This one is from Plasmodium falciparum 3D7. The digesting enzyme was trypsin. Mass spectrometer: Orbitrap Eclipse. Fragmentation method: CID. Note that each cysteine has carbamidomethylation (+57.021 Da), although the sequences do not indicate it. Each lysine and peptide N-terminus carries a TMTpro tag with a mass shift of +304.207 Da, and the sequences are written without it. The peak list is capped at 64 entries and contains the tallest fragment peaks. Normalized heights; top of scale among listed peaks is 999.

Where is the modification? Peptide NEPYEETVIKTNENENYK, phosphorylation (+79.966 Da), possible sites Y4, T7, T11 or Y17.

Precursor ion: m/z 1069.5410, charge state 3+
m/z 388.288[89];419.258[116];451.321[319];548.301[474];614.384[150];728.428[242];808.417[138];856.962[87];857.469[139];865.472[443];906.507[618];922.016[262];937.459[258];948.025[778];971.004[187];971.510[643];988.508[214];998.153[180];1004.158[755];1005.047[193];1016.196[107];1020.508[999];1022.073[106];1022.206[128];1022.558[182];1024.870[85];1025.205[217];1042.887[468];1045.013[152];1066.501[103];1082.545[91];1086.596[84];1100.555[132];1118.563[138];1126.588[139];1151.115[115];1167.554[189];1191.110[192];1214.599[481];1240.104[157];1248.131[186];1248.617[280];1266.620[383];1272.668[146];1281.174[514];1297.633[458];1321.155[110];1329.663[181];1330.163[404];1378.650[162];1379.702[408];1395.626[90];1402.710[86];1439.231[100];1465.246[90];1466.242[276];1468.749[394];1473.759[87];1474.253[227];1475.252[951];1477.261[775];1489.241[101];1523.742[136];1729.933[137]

T11 bears the modification, and the peptide is NEPYEETVIKT(ph)NENENYK. Ion(s) b10++ at 906.507, b8+ at 1266.620 and b9+ at 1379.702: match for T11, no match for T7. Fits T11, not Y17: y3+ at 728.428, y5+ at 971.510 and y7+ at 1214.599. ion(s): b10++ at 906.507, b8+ at 1266.620 and b9+ at 1379.702 | fits: T11 | does not fit: Y4.

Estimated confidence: 99%
Annotated peaks:
b1+	419.258
y1+	451.321
b2+	548.301
y2+	614.384
y3+	728.428
b4+	808.417
y4+	857.469
y9-H3PO4++	865.472
b10++	906.507
y10-H3PO4++	922.016
b5+	937.459
b11-H3PO4++	948.025
y10++	971.004
y5+	971.510
b11-NH3++	988.508
b12-H3PO4++	1005.047
y12-H3PO4++	1022.073
b6+	1066.501
y6-H2O+	1082.545
y13-H3PO4++	1086.596
y6+	1100.555
b13++	1118.563
b14-H3PO4++	1126.588
y14-H3PO4++	1151.115
b7+	1167.554
b15-H3PO4++	1191.110
y7+	1214.599
b15++	1240.104
b16-H3PO4++	1248.131
b8-H2O+	1248.617
b8+	1266.620
y16-H3PO4++	1281.174
y8-H3PO4+	1297.633
y16-H2O++	1321.155
b17-H3PO4++	1329.663
y16++	1330.163
b17++	1378.650
b9+	1379.702
y8+	1395.626
y9-H3PO4+	1729.933